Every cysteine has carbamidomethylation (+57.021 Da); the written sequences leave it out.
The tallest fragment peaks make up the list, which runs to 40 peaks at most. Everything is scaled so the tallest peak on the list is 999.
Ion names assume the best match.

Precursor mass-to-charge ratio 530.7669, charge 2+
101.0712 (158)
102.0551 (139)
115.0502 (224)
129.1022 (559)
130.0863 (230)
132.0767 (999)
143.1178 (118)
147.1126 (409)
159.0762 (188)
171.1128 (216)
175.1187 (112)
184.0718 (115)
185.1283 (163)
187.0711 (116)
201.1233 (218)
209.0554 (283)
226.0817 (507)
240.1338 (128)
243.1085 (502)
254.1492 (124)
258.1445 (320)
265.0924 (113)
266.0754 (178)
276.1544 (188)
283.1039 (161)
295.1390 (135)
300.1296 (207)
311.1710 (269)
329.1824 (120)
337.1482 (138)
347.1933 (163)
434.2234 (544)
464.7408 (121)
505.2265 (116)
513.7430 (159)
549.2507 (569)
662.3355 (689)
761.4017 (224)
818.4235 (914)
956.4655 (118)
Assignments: 147.1126 -> y1 | 276.1544 -> y2 | 347.1933 -> y3 | 434.2234 -> y4 | 549.2507 -> y5 | 662.3355 -> y6 | 761.4017 -> y7 | 818.4235 -> y8 | 243.1085 -> b2 | 300.1296 -> b3 | 129.1022 -> y1-18 | 130.0863 -> y1-17 | 258.1445 -> y2-18 | 329.1824 -> y3-18 | 464.7408 -> y9-18^2+ | 226.0817 -> b2-17 | 283.1039 -> b3-17 | 159.0762 -> int(SA) | 101.0712 -> Imm-Q | 102.0551 -> Imm-E
Rank 1: NQGVLDSAEK
Assignment confidence: 99%
Modified residues: none; Chemical formula: C43H73N13O18; Monoisotopic mass: 1059.5197 Da; Error: -0.4 ppm; Cleavages seen: 8 of 9; Protein match: Uncharacterized protein (D9Q98_008588, A0A9D4YUD3); Protein's organism: Chlorella vulgaris; Measured neutral mass: 1059.519 Da; Order not shown by the fragments: N1-Q2

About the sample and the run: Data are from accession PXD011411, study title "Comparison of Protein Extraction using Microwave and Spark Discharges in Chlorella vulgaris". The sample under study is from Chlorella vulgaris. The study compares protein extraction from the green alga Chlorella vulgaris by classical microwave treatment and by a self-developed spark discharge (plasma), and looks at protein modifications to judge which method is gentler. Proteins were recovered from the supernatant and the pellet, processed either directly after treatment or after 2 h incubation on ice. Sample details: material: whole cells; treatment: spark discharge; extract: pellet; time: directly processed. The proteins had been digested by trypsin. For these measurements the instrument was Q Exactive and fragmentation was done by HCD.